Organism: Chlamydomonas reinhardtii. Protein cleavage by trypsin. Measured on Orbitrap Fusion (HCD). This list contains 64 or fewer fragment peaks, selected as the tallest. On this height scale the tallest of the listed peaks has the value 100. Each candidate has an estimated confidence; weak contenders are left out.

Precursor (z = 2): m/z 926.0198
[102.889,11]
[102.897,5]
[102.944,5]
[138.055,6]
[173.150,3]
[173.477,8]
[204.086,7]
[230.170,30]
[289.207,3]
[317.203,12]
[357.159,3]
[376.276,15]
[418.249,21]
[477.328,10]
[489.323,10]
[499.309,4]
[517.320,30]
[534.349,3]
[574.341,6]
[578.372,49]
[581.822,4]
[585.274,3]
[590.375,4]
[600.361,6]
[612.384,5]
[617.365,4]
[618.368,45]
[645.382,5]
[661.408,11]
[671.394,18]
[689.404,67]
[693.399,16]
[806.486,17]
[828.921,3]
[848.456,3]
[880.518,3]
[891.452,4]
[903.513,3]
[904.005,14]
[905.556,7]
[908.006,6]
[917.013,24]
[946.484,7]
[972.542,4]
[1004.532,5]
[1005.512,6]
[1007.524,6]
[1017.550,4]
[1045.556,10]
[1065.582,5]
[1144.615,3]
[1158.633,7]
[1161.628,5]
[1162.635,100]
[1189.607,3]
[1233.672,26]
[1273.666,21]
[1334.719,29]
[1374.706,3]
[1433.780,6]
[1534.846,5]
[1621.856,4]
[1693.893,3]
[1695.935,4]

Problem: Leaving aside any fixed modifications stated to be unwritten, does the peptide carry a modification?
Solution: Yes, namely a TMT 6/10/11-plex tag on the N-terminus, carbamidomethylation on C7 and a TMT 6/10/11-plex tag on K13.

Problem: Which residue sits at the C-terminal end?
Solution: K, lysine.

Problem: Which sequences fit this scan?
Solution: (tmt)-STVTAPC(cam)VLDTTK(tmt) [firm]

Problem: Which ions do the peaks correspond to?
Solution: y8 (1162.635) | b5 (689.404) | y3 (578.372) | b4 (618.368) | cleaved tag (230.170) | b3 (517.320) | y10 (1334.719) | y9 (1233.672) | precursor-H2O²⁺ (917.013) | b10 (1273.666) | b2 (418.249) | b5-H2O (671.394) | y5 (806.486) | y4 (693.399) | y1 (376.276) | b1 (317.203) | a5 (661.408) | a3 (489.323) | b8 (1045.556) | y2 (477.328) | y6 (905.556) | b9 (1158.633) | b7 (946.484) | y11 (1433.780) | b4-H2O (600.361) | y7 (1065.582) | y12 (1534.846) | b3-H2O (499.309) | y8²⁺ (581.822) | a4 (590.375) | internal PC(cam)VLD (585.274) | y8-H2O (1144.615) | internal PC(cam)V (357.159) | b11 (1374.706) | a1 (289.207)

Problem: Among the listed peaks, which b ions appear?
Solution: b1, b2, b3, b4, b5, b7, b8, b9, b10 and b11.

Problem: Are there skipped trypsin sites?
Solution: None were missed.

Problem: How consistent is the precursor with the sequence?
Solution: +1.4 ppm, based on a calculated m/z of 926.0185.

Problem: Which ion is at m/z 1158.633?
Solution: That peak, m/z 1158.633, is b9: the first 9 residues (STVTAPCVL), charge 1+.